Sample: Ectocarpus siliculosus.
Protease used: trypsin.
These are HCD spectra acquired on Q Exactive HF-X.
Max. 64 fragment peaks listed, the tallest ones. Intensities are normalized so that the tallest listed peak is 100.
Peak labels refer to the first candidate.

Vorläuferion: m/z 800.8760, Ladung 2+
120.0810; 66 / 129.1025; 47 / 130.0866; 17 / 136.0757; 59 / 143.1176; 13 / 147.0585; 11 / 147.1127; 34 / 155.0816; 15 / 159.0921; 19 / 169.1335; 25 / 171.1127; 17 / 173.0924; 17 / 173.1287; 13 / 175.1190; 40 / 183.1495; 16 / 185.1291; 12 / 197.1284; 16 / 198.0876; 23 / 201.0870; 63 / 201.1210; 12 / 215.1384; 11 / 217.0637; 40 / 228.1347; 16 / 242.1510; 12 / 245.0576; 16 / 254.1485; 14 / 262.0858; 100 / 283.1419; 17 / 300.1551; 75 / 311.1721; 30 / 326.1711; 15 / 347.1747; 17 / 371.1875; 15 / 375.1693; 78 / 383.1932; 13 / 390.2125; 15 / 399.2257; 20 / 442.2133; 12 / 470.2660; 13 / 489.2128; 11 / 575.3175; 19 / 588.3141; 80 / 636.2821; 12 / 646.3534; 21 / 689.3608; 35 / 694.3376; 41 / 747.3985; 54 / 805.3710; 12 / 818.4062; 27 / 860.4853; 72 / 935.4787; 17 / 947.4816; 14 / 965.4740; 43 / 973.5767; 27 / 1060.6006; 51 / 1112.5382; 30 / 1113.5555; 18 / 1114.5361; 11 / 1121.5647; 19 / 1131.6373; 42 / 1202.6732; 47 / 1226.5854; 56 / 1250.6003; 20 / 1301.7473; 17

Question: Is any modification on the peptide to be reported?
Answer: Yes. On the peptide: oxidation on M1.

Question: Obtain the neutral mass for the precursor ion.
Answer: 1599.737 Da, found by subtracting 1.00728 from the m/z and multiplying the difference by 2.

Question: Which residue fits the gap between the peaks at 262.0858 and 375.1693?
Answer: Gap of 113.0835 observed, consistent with residue mass 113.0841 for leucine or isoleucine (L/I).

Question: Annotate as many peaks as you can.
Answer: immonium F at 120.0810; y1-H2O at 129.1025; y1-NH3 at 130.0866; y1 at 147.1127; immonium W at 159.0921; b2-CH4SO at 198.0876; b2-NH3 at 245.0576; b2 at 262.0858; b3-CH4SO at 311.1721; a3 at 347.1747; b3 at 375.1693; y3 at 390.2125; b4 at 489.2128; y5 at 588.3141; b5 at 636.2821; y6 at 689.3608; y7 at 818.4062; y8 at 965.4740; y9 at 1112.5382; y10 at 1226.5854

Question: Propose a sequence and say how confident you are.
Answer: M(+15.99)NINFFETPTGWK
Match probability: 0.99
Likely co-fragmented peptide: AEVVAASILTASEIAR (2+, m/z 800.95): y1 at 175.1190; b2 at 201.0870; b3 at 300.1551; b4 at 399.2257; y5 at 575.3175; y6 at 646.3534; y7 at 747.3985; y8 at 860.4853; y10 at 1060.6006; y11 at 1131.6373; y12 at 1202.6732; y13 at 1301.7473